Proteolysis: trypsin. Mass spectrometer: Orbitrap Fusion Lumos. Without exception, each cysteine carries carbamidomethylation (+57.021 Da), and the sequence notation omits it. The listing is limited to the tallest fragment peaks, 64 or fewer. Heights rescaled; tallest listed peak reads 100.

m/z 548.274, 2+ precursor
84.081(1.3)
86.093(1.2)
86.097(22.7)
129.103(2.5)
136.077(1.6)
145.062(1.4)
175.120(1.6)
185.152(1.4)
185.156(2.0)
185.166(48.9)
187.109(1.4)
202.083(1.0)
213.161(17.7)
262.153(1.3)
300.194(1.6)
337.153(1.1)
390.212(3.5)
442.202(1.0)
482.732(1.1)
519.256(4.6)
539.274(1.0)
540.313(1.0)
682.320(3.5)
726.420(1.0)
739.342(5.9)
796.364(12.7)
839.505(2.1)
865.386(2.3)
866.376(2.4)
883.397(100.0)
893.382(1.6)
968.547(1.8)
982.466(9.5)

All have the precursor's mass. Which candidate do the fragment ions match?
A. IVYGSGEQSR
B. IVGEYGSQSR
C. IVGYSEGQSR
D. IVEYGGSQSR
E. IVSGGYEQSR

(E)

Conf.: 0.99
Fragment ions:
86.10  Imm-L/I
136.08  Imm-Y
145.06  internal SG
175.12  y1
185.17  a2
187.11  internal VS
202.08  internal SGG
213.16  b2
262.15  y2
300.19  b3
390.21  y3
442.20  y8++
482.73  y9-H2O++
519.26  y4
539.27  prec-H2O++
682.32  y5
739.34  y6
796.36  y7
865.39  y8-H2O
866.38  y8-NH3
883.40  y8
982.47  y9